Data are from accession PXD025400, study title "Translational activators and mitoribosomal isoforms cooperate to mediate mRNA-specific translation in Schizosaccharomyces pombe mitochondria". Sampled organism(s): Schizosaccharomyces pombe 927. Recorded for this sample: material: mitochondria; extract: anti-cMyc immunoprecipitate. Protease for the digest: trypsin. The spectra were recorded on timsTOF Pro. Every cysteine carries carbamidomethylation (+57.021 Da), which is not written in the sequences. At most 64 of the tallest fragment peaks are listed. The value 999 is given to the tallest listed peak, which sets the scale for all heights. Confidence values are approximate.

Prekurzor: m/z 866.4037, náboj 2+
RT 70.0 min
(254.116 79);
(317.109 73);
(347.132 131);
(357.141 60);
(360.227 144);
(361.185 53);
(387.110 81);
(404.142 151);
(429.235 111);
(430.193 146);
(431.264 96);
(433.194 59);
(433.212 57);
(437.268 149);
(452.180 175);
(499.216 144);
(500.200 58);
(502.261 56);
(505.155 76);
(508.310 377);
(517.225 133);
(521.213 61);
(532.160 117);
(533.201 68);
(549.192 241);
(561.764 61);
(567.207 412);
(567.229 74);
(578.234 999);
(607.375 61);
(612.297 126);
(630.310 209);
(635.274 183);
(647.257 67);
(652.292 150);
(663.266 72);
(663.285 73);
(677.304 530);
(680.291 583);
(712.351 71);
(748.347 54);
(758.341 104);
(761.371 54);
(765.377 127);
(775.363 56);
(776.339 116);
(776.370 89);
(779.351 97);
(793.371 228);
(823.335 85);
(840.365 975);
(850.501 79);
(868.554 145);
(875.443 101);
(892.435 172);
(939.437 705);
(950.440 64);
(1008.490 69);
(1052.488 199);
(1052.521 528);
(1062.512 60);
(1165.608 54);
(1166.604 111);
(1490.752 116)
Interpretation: YSNSDLIVYVGCGER
Estimated probability: 99%
Calculated mass: 1730.7934 Da
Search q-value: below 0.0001
Protein: V-type proton ATPase catalytic subunit A (vma1, P31406)
Residues: 274-288
Organism: Schizosaccharomyces pombe
Neutral mass: 1730.793 Da
Order not shown by the fragments: Y1-S4, G13-R15
Matched peaks:
(254.116 79) ?;
(317.109 73) internal NSD;
(347.132 131) b3-H2O;
(357.141 60) ?;
(360.227 144) ?;
(361.185 53) y3;
(387.110 81) ?;
(404.142 151) internal SNSD;
(429.235 111) internal SDLI;
(430.193 146) internal NSDL;
(431.264 96) ?;
(433.194 59) ?;
(433.212 57) ?;
(437.268 149) ?;
(452.180 175) b4;
(499.216 144) ?;
(500.200 58) ?;
(502.261 56) ?;
(505.155 76) ?;
(508.310 377) ?;
(517.225 133) ?;
(521.213 61) y4;
(532.160 117) ?;
(533.201 68) ?;
(549.192 241) b5-H2O;
(561.764 61) ?;
(567.207 412) b5;
(567.229 74) ?;
(578.234 999) y5;
(607.375 61) ?;
(612.297 126) ?;
(630.310 209) ?;
(635.274 183) ?;
(647.257 67) ?;
(652.292 150) a6;
(663.266 72) b6-NH3;
(663.285 73) ?;
(677.304 530) y6;
(680.291 583) b6;
(712.351 71) ?;
(748.347 54) ?;
(758.341 104) ?;
(761.371 54) ?;
(765.377 127) a7;
(775.363 56) b7-H2O;
(776.339 116) b7-NH3;
(776.370 89) y14-NH3^2;
(779.351 97) ?;
(793.371 228) b7;
(823.335 85) y7-NH3;
(840.365 975) y7;
(850.501 79) ?;
(868.554 145) ?;
(875.443 101) ?;
(892.435 172) b8;
(939.437 705) y8;
(950.440 64) ?;
(1008.490 69) ?;
(1052.488 199) ?;
(1052.521 528) y9;
(1062.512 60) ?;
(1165.608 54) y10;
(1166.604 111) ?;
(1490.752 116) ?